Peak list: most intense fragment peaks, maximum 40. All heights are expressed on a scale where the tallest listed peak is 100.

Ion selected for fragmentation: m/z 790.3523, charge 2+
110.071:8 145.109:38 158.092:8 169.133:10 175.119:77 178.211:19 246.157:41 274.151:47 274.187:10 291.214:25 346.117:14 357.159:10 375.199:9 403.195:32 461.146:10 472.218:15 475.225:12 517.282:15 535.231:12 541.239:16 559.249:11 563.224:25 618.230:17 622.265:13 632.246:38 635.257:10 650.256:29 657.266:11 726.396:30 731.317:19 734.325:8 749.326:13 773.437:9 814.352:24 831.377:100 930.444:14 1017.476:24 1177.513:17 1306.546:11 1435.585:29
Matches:
- [+144.1021]-EEC[+57.0215]SVPVC[+57.0215]GQDR	very high
Mods: an iTRAQ 4-plex tag on the N-terminus, carbamidomethylation on C3 and carbamidomethylation on C8
Chemical formula: C59[13C]3H102N19[15N]O24S2
Calculated mass: 1578.6888 Da
Precursor error: +0.8 ppm
Matched intensity: 78%
Cleavages seen: 9 of 11
Protein: Prothrombin (F2, P00735)
Position in protein: 180-191
Observed mass: 1578.690 Da
Residues the ladder does not order: G9-D11
Peak assignments:
  831.377 y7
  175.119 y1
  274.151 b1
  246.157 a1
  632.246 b4-H2O
  145.109 whole tag
  403.195 b2
  650.256 b4
  563.224 b3
  1017.476 y9
  814.352 y7-NH3
  731.317 b5-H2O
  1177.513 y10
  618.230 y5-NH3
  346.117 int(C[+57.0215]GQ)
  930.444 y8
  749.326 b5
  622.265 a4
  535.231 a3
  475.225 y4
  657.266 int(PVC[+57.0215]GQD)
  1306.546 y11
  357.159 int(PVC[+57.0215])
  461.146 int(C[+57.0215]GQD)
  635.257 y5
  375.199 a2
  158.092 y1-NH3
  734.325 y6

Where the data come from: Biological source: Mus musculus. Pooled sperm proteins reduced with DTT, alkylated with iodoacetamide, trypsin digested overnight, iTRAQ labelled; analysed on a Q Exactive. Recorded for this sample: material: sperm; itraq mix: Cmtm4 knockout and wild type. Protein cleavage by trypsin. Spectra were acquired on Q Exactive.